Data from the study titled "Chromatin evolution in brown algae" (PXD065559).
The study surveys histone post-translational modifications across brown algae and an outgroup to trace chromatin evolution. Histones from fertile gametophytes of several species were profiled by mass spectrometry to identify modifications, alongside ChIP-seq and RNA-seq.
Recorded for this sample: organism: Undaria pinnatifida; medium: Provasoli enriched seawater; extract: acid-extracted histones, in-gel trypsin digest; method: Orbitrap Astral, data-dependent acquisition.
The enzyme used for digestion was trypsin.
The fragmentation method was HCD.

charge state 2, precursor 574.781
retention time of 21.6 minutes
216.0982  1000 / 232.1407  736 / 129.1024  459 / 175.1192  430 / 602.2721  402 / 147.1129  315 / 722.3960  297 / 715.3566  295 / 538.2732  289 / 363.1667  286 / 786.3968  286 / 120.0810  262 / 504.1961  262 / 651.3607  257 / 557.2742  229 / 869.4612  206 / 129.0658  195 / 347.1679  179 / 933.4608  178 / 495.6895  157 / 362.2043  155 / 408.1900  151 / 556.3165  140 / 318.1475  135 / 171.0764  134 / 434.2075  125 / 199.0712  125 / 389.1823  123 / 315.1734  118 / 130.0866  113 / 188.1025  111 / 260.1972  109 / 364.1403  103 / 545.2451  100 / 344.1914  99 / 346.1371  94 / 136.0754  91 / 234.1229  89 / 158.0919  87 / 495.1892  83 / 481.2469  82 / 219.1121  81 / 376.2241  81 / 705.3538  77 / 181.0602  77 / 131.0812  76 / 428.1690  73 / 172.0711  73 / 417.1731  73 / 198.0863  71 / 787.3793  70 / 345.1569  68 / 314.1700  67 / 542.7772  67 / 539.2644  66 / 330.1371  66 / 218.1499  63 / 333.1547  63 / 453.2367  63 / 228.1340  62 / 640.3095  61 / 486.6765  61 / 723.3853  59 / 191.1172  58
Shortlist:
1. TNFAIGHNM[+15.9949]K, 0.99
Explained intensity: 54%; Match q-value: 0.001; Stretches of unproven order: T1-N2, N8-M9
Peaks accounted for: 120.0810 immonium F, 129.1024 y1-18, 130.0866 y1-17, 147.1129 y1, 188.1025 a2, 198.0863 b2-18, 199.0712 b2-17, 216.0982 b2, 333.1547 NFA internal, 344.1914 y3-64, 345.1569 b3-18, 346.1371 b3-17, 363.1667 b3, 408.1900 y3, 417.1731 b4-17, 434.2075 b4, 538.2732 y5-64, 542.7772 precursor-64^2, 545.2451 y4, 602.2721 y5, 651.3607 y6-64, 715.3566 y6, 722.3960 y7-64, 786.3968 y7, 869.4612 y8-64, 933.4608 y8